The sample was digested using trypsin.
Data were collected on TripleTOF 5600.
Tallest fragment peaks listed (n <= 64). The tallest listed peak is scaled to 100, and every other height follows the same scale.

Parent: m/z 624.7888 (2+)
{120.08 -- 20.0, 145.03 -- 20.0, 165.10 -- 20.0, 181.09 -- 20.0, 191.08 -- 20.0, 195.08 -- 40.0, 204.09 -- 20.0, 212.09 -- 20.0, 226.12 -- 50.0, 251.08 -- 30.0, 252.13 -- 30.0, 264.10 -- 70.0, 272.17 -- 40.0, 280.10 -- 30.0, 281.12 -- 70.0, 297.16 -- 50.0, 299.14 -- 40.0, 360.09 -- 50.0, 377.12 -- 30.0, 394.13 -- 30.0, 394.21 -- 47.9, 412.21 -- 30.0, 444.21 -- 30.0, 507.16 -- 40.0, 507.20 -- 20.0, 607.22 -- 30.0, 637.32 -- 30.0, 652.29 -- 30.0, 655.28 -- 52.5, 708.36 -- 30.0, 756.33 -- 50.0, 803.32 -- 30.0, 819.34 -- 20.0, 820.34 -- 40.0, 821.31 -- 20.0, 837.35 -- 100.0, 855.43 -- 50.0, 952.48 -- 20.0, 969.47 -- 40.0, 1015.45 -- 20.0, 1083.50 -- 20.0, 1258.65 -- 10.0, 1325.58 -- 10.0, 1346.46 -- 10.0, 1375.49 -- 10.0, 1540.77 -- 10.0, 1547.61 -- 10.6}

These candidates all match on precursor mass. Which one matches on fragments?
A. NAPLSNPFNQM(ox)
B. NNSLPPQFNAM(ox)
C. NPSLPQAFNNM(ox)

Option C, NPSLPQAFNNM(ox). Matched b and y fragment ions: 1 for A, 0 for B and 8 for C.

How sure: 99%
Fragment matches: b2-NH3 at 195.08, y2 at 280.10, b3-H2O at 281.12, b3 at 299.14, y3 at 394.13, b4-H2O at 394.21, b6 at 637.32, b7 at 708.36, y7-NH3 at 820.34, y7 at 837.35, b8 at 855.43, b9 at 969.47